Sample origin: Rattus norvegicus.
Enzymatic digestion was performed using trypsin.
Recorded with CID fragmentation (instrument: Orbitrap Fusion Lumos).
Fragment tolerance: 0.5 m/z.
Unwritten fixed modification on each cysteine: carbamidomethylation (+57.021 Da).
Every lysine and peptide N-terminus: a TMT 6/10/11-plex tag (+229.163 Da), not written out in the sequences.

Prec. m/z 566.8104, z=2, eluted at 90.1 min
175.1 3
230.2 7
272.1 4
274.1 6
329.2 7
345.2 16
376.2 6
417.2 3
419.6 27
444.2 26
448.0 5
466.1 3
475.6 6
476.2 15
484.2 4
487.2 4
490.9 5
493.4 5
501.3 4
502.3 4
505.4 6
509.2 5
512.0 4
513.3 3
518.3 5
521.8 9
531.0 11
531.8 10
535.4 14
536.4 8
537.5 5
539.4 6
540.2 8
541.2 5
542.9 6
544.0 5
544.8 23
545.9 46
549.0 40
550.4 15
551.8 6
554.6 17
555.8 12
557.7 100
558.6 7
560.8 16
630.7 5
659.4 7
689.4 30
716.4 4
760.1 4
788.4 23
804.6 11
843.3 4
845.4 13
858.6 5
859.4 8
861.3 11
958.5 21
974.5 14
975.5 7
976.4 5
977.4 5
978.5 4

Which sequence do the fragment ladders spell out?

Precursor (2+) at m/z 566.8104: neutral mass 1131.606 Da.

For the y series, read from the C-terminus and start from water plus a proton (19.018):
y1 175.1: +156.1 = R
y3 345.2: +170.1 = possibly A + V, or G + L/I
y 689.4: +344.2 = an open gap
Difference between MH+ and the last y ion: 443.2 = possibly D + V, or L/I + T, after taking off the terminal +229.16

b series, read from the N-terminus, beginning at a proton (1.007):
b1 329.2: +328.2 = V with the terminal +229.16
b2 444.2: +115.0 = D
b3 501.3: +57.1 = G
b5 659.4: +158.1 = possibly A + S, or G + T
b6 788.4: +129.0 = E
b7 845.4: +57.0 = G
b8 958.5: +113.1 = L/I
Last b -> MH+ - H2O (whole peptide): 156.1 = R

Combined: VDG{158.1}EGLR. These steps give only the mass of each gap. L stands for leucine or isoleucine, which have the same mass.

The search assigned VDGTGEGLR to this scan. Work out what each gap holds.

TG weighs 158.069, for the gap of 158.1.
Whole peptide: calculated 1131.609 Da, measured 1131.606.

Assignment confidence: near certain
Explained peaks: 175.1 -> y1, 329.2 -> b1, 345.2 -> y3, 444.2 -> b2, 501.3 -> b3, 513.3 -> y5-18, 557.7 -> precursor-18^2, 659.4 -> b5, 689.4 -> y7, 788.4 -> b6, 845.4 -> b7, 958.5 -> b8